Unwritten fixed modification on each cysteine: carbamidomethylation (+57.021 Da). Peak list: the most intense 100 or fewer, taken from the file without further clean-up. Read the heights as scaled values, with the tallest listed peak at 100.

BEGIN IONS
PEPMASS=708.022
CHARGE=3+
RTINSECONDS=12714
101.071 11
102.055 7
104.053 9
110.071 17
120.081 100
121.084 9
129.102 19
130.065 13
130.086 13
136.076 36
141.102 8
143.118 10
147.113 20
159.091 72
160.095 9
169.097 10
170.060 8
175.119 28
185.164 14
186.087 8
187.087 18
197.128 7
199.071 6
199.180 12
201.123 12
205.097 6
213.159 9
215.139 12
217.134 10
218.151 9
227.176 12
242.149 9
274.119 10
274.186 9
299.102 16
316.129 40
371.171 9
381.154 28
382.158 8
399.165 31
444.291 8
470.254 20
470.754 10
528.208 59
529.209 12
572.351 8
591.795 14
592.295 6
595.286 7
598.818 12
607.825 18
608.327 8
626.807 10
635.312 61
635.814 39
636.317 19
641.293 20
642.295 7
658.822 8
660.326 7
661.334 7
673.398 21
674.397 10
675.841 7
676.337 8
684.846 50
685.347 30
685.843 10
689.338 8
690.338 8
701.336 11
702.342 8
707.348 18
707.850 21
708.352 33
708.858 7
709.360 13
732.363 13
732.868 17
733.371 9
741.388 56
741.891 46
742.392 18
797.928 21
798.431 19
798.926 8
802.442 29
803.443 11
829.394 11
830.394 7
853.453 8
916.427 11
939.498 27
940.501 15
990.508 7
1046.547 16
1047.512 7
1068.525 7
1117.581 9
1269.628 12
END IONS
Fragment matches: 101.071 -> imm(Q) | 102.055 -> imm(E) | 110.071 -> imm(H) | 159.091 -> imm(W) | 160.095 -> imm(W)+i | 175.119 -> y1 | 185.164 -> internal LV-CO | 199.180 -> internal IL-CO | 213.159 -> internal LV | 227.176 -> internal IL | 274.186 -> y2 | 316.129 -> internal WE | 371.171 -> a3 | 381.154 -> b3-H2O | 382.158 -> b3-H2O+i | 399.165 -> b3 | 444.291 -> y4 | 470.254 -> y8²⁺ | 470.754 -> y8²⁺+i | 528.208 -> b4 | 529.209 -> b4+i | 572.351 -> y5 | 591.795 -> y10²⁺ | 592.295 -> y10²⁺+i | 635.312 -> y11²⁺ | 635.814 -> y11²⁺+i | 636.317 -> y11²⁺+2i | 641.293 -> b5 | 642.295 -> b5+i | 673.398 -> y6 | 674.397 -> y6+i | 675.841 -> y12-H2O²⁺ | 676.337 -> y12-NH3²⁺ | 684.846 -> y12²⁺ | 685.347 -> y12²⁺+i | 685.843 -> y12²⁺+2i | 732.868 -> y13-NH3²⁺ | 733.371 -> y13-NH3²⁺+i | 741.388 -> y13²⁺ | 741.891 -> y13²⁺+i | 742.392 -> y13²⁺+2i | 797.928 -> y14²⁺ | 798.431 -> y14²⁺+i | 798.926 -> y14²⁺+2i | 802.442 -> y7 | 803.443 -> y7+i | 853.453 -> b7 | 916.427 -> b16-NH3²⁺ | 939.498 -> y8 | 940.501 -> y8+i | 1269.628 -> y11
Sequences that fit: {"(-17.03)-QTWEILVSNEHETQAVVR": "99%"}
Share of listed intensity explained: 61%
Cleavages seen: 13 of 17
Organism: Homo sapiens

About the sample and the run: The sample was taken from Homo sapiens. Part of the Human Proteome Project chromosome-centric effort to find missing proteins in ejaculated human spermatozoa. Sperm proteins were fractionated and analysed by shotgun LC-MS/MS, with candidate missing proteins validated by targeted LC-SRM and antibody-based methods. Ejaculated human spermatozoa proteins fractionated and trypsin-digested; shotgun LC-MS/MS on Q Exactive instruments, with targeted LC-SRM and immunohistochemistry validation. The protein sample was treated with trypsin for digestion. Ion dissociation was performed by HCD.